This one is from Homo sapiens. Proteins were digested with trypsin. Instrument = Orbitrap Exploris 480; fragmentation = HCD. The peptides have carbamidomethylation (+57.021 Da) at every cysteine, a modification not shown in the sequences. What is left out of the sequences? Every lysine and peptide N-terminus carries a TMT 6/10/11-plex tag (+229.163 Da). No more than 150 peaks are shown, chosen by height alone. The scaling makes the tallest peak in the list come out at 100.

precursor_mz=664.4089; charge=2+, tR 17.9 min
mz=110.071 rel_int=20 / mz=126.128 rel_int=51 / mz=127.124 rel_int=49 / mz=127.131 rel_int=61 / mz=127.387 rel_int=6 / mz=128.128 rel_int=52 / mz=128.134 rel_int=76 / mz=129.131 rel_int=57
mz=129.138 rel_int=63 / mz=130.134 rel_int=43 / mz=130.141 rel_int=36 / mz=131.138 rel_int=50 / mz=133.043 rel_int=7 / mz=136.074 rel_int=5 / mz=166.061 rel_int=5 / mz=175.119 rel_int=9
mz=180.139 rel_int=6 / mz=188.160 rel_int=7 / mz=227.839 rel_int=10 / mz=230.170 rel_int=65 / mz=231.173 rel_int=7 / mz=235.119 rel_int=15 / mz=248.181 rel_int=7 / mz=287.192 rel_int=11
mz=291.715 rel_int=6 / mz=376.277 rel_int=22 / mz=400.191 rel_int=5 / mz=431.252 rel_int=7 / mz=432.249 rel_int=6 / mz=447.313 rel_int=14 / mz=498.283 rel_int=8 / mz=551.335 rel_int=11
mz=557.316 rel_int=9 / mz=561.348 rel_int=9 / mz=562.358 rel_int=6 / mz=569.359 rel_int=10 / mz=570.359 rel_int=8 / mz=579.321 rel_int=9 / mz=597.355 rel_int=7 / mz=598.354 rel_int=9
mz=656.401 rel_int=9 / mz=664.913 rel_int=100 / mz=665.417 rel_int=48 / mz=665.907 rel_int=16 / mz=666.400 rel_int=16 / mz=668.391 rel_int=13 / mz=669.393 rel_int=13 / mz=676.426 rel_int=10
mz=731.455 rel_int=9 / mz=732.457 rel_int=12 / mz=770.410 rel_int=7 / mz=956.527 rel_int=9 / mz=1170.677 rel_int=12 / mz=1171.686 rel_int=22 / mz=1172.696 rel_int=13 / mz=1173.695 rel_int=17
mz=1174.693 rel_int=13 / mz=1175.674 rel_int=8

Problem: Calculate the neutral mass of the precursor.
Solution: Subtract 1.00728 from the m/z and multiply the result by 2: 1326.803 Da.

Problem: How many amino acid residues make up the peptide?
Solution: Peptide length = 9 residues.

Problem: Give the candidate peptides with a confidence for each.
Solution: GPNVAVNAK (prob. 99%)

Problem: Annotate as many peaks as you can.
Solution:
- reporter ion, 126.128
- reporter ion, 127.124
- reporter ion, 127.131
- reporter ion, 128.128
- reporter ion, 128.134
- reporter ion, 129.131
- reporter ion, 129.138
- reporter ion, 130.134
- reporter ion, 130.141
- reporter ion, 131.138
- tag ion, 230.170
- tag ion 13C, 231.173
- b1, 287.192
- y1, 376.277
- y2, 447.313
- b3, 498.283
- y3, 561.348
- a4, 569.359
- b4, 597.355
- b5, 668.391
- y5, 731.455

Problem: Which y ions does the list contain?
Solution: y1, y2, y3 and y5.

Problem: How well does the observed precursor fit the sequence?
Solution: Computed m/z 664.4085, giving +0.5 ppm error.